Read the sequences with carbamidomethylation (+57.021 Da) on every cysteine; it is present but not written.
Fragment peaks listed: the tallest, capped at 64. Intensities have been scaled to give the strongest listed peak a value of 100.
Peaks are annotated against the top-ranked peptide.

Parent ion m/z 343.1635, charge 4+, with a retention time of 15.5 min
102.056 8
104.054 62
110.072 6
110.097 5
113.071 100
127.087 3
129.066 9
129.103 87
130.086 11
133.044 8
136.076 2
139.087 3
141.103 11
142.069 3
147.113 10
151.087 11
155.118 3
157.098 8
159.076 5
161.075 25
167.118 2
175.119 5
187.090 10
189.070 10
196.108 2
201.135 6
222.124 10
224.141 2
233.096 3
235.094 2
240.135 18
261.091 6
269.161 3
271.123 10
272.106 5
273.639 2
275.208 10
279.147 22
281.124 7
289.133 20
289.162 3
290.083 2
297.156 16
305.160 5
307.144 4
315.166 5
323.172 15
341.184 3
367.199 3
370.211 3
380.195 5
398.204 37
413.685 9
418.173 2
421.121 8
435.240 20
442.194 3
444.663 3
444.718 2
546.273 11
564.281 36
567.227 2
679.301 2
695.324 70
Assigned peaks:
y1+ +K: 147.113
y2+ +K: 275.208
y3+ +C: 435.240
y4+ +E: 564.281
y5+ +M: 695.324
y6++ +M: 413.685
y7++ +G: 442.194
y1-H2O+: 129.103
y1-NH3+: 130.086
y4-H2O+: 546.273
y4-H2O++: 273.639
b2-H2O+: 240.135
b3-H2O+: 341.184
b4-H2O+: 398.204
a1+: 102.056
internal-ECK: 418.173
internal-MEC: 421.121
M immonium: 104.054
C(cam) immonium: 133.044
Possible peptides:
#1 EKTGAGMMECKK (very strong, 99%)
Formula: C54H96N16O19S3
Calculated monoisotopic mass: 1368.6200 Da
Precursor mass error: +3.6 ppm
Order not shown by the fragments: E1-A5

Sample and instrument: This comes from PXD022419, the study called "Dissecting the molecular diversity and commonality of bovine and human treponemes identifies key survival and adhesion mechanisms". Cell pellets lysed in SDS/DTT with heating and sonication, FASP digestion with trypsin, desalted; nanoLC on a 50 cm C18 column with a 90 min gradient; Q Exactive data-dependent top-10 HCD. Sample details: material: cell pellet. Proteins were digested with trypsin. Instrument | Q Exactive.